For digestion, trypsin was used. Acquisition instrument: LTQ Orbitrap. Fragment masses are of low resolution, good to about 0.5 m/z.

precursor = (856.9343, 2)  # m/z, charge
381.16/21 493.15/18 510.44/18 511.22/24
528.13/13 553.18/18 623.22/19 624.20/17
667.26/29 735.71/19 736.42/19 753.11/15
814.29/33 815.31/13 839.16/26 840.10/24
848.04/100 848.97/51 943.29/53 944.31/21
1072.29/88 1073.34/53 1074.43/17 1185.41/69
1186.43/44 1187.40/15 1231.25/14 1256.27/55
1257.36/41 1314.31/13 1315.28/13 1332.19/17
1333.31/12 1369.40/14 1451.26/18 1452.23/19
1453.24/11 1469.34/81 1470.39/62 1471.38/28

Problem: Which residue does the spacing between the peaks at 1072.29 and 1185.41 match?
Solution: Subtraction gives 113.12, which matches the residue mass of leucine or isoleucine (L/I) (113.08).

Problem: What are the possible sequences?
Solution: NGATLAIEEFNATHPK, probability 0.99

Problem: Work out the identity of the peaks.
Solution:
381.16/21 [y3] 493.15/18 [?] 510.44/18 [?] 511.22/24 [b6-NH3]
528.13/13 [b6] 553.18/18 [y5] 623.22/19 [b7-H2O] 624.20/17 [?]
667.26/29 [y6] 735.71/19 [y13²⁺ or b14²⁺] 736.42/19 [?] 753.11/15 [b8-NH3]
814.29/33 [y7] 815.31/13 [y7 M+1] 839.16/26 [?] 840.10/24 [?]
848.04/100 [precursor-H2O²⁺] 848.97/51 [?] 943.29/53 [y8] 944.31/21 [y8 M+1]
1072.29/88 [y9] 1073.34/53 [y9 M+1] 1074.43/17 [?] 1185.41/69 [y10]
1186.43/44 [y10 M+1] 1187.40/15 [?] 1231.25/14 [b12] 1256.27/55 [y11]
1257.36/41 [y11 M+1] 1314.31/13 [?] 1315.28/13 [?] 1332.19/17 [?]
1333.31/12 [?] 1369.40/14 [y12] 1451.26/18 [?] 1452.23/19 [?]
1453.24/11 [?] 1469.34/81 [b14] 1470.39/62 [b14 M+1] 1471.38/28 [?]

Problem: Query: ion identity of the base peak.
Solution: The peak at m/z 848.04 belongs to precursor-H2O²⁺, i.e. the whole peptide after loss of water.

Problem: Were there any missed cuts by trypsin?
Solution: Zero missed sites.

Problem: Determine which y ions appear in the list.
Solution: y3, y5, y6, y7, y8, y9, y10, y11 and y12.

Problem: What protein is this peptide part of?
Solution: ABC transporter substrate-binding protein (GJQ57_18930, A0A7X2HQC3, Ralstonia pickettii), residues 50 to 65 (not unique: other genes encoding it, 1).